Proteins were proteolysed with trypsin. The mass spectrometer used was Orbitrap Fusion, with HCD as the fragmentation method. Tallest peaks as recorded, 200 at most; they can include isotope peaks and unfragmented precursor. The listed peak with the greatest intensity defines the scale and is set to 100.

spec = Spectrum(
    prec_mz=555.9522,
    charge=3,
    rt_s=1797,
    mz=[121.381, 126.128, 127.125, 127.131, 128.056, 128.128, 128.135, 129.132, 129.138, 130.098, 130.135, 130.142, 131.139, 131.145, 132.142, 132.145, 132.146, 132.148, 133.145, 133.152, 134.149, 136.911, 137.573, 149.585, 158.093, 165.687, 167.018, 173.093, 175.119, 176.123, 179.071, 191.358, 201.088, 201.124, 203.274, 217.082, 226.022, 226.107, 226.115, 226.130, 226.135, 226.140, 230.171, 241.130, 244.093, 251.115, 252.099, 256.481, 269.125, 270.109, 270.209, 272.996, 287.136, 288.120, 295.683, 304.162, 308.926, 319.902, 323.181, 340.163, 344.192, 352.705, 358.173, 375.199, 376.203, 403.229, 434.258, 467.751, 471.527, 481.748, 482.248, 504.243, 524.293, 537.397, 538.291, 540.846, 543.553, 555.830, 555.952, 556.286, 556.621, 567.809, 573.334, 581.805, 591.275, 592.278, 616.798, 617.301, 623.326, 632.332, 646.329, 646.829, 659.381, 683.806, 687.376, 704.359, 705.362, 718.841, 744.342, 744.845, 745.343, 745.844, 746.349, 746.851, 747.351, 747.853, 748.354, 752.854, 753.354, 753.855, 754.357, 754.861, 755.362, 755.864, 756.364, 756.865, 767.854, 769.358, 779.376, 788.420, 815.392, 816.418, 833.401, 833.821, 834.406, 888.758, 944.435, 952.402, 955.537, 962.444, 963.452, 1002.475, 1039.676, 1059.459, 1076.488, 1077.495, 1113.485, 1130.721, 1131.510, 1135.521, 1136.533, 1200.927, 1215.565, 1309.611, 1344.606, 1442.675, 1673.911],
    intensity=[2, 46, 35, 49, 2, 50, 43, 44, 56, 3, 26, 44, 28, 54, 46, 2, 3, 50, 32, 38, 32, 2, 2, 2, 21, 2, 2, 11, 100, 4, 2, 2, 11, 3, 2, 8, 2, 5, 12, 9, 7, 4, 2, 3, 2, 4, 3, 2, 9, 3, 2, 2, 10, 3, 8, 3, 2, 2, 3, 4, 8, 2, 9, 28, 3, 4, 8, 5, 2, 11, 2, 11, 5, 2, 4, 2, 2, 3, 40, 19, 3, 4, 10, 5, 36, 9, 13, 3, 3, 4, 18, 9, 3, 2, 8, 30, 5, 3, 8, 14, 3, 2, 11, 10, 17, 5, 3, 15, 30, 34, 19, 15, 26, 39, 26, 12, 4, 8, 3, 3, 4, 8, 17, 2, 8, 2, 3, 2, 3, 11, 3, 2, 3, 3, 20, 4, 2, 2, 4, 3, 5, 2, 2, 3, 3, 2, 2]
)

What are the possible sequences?
[TMTpro]-ERNEELSEAER
Match confidence: near certain, 99%

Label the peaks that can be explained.
175.119: y1; 304.162: y2; 375.199: y3; 504.243: y4; 591.275: y5; 704.359: y6; 833.401: y7; 962.444: y8; 1076.488: y9; 616.798: y10++; 434.258: b1; 295.683: b2++; 352.705: b3++; 481.748: b5++; 538.291: b6++; 581.805: b7++; 646.329: b8++; 158.093: y1-NH3; 287.136: y2-NH3; 358.173: y3-NH3; 815.392: y7-H2O; 944.435: y8-H2O; 1059.459: y9-NH3; 1215.565: y10-NH3; 573.334: b2-NH3; 687.376: b3-NH3; 344.192: b3-NH3++; 816.418: b4-NH3; 555.952: parent+++; 173.093: internal-EA-CO; 201.088: internal-EA; 201.124: internal-LS; 217.082: internal-SE; 244.093: internal-NE; 270.109: internal-SEA-H2O; 288.120: internal-SEA; 126.128: tag reporter; 127.125: tag reporter; 127.131: tag reporter; 128.128: tag reporter; 128.135: tag reporter; 129.132: tag reporter; 129.138: tag reporter; 130.135: tag reporter; 130.142: tag reporter; 131.139: tag reporter; 131.145: tag reporter; 132.142: tag reporter; 132.145: tag reporter; 132.146: tag reporter; 132.148: tag reporter; 133.145: tag reporter; 133.152: tag reporter; 134.149: tag reporter; 176.123: y1 M+1; 376.203: y3 M+1; 482.248: b5++ M+1; 556.286: parent+++ M+1; 556.621: parent+++ M+2; 592.278: y5 M+1; 617.301: y10++ M+1; 646.829: b8++ M+1; 705.362: y6 M+1; 834.406: y7 M+1; 963.452: y8 M+1; 1077.495: y9 M+1

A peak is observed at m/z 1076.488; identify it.
The ion observed at m/z 1076.488 is y9. It represents the last 9 residues (NEELSEAER), charge 1+.

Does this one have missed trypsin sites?
The missed-cleavage count is 1, with no cut after R2.

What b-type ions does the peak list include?
b1, b2, b3, b5, b6, b7 and b8.